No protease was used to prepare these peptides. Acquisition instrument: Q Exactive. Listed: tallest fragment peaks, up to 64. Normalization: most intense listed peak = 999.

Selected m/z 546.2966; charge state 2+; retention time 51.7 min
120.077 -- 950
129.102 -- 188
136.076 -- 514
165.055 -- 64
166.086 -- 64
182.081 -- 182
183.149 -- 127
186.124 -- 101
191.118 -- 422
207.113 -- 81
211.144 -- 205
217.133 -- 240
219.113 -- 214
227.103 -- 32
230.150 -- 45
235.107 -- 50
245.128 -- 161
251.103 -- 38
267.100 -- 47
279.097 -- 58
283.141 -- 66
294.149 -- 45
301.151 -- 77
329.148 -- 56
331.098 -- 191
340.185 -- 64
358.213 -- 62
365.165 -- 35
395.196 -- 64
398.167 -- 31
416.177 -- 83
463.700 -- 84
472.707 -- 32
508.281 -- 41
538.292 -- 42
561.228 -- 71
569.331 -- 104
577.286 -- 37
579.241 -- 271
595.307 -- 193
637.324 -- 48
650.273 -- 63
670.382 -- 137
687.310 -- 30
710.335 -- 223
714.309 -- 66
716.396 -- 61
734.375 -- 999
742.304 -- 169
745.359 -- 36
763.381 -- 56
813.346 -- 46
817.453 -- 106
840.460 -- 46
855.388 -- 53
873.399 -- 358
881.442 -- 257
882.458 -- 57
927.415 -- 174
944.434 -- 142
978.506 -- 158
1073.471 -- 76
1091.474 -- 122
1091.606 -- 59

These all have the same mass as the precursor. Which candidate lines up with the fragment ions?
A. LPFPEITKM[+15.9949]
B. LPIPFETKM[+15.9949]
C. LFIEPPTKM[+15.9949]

Chosen: A (LPFPEITKM[+15.9949]). Looking at matched b and y ions, we get 9 for A, 5 for B and 3 for C.

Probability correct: 99%
Fragment assignments: a2 at 183.149, b2 at 211.144, y2-64 at 230.150, y2 at 294.149, internal-PEI at 340.185, b3 at 358.213, y3 at 395.196, y4 at 508.281, internal-PEITK at 569.331, y5 at 637.324, y6-64 at 670.382, y6 at 734.375, y7 at 881.442, y8 at 978.506